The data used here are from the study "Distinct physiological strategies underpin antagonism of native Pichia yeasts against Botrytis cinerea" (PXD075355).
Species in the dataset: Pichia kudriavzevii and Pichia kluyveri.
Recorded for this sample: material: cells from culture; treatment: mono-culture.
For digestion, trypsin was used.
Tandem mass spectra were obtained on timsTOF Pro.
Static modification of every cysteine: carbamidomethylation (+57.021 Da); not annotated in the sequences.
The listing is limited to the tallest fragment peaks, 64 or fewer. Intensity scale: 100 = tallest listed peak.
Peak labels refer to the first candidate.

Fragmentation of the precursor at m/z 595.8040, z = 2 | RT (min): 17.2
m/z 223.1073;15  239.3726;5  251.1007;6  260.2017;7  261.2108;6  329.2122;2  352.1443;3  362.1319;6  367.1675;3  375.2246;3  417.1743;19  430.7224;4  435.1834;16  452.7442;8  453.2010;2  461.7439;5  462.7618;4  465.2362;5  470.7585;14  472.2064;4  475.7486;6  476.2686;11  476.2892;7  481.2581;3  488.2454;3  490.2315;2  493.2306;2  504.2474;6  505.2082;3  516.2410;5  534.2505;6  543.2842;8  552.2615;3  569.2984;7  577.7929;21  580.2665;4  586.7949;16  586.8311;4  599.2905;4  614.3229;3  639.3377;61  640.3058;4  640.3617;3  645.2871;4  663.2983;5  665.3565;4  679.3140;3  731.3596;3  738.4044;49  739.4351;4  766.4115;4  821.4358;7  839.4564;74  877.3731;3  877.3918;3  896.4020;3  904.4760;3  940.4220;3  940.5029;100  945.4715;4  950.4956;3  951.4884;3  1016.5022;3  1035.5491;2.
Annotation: a2 (223.11), b2 (251.10), y2 (260.20), b3 (352.14), y3 (375.22), b4-H2O (435.18), b4 (453.20), y8-H2O 2+ (461.74), internal-YTTV (465.24), y8 2+ (470.76), y4 (476.27), internal-YTDL (493.23), b5-H2O (534.25), y9-H2O 2+ (543.28), b5 (552.26), prec-H2O 2+ (586.79), y5 (639.34), y6 (738.40), y7-H2O (821.44), y7 (839.46), y8 (940.50)
Possible sequences:
- SYTTVYTDLK (high)
Modified residues: none
Chemical formula: C54H83N11O19
Calculated mass: 1189.5867 Da
Mass error: +5.7 ppm
Matched intensity: 67%
Backbone bonds with an ion: 7 of 9
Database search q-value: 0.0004
Order taken from the database: S1-Y2, L9-K10